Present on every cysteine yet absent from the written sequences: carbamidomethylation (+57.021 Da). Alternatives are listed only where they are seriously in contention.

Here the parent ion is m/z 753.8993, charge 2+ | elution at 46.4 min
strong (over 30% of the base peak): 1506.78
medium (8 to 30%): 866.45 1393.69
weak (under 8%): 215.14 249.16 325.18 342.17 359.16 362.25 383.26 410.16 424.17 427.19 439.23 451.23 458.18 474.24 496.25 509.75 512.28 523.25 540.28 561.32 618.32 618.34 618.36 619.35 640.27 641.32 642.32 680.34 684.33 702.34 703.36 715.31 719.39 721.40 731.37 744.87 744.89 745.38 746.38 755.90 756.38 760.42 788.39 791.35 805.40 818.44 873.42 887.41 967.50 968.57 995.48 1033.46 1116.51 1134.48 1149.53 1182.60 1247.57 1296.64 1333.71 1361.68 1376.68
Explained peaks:
b3: 325.18
internal-PNNT: 427.19
b4: 439.23
a5: 512.28
b5-NH3: 523.25
b5: 540.28
y5: 561.32
y6: 618.34
b6: 641.32
y7: 719.39
p-H2O^2: 744.89
p-NH3^2: 745.38
b7: 788.39
y8: 866.45
y9: 967.50
y11: 1182.60
b12: 1247.57
y12: 1296.64
y13-NH3: 1376.68
y13: 1393.69
Possible peptides:
1. LPNNTTFTGAETIK (good)
Chemical formula: C66H107N17O23 | Monoisotopic mass: 1505.7726 Da | Mass error: +7.6 ppm | Cleavages seen: 10 of 13 | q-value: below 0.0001 | Order not fixed by the main ion series: A10-T12, I13-K14

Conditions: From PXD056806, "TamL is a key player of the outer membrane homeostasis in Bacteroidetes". Origin (species): Flavobacterium johnsoniae. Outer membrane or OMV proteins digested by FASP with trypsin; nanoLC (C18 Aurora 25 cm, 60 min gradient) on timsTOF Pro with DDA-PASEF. Sample details: medium: CYE medium. The proteins had been digested by trypsin. Instrument | timsTOF Pro.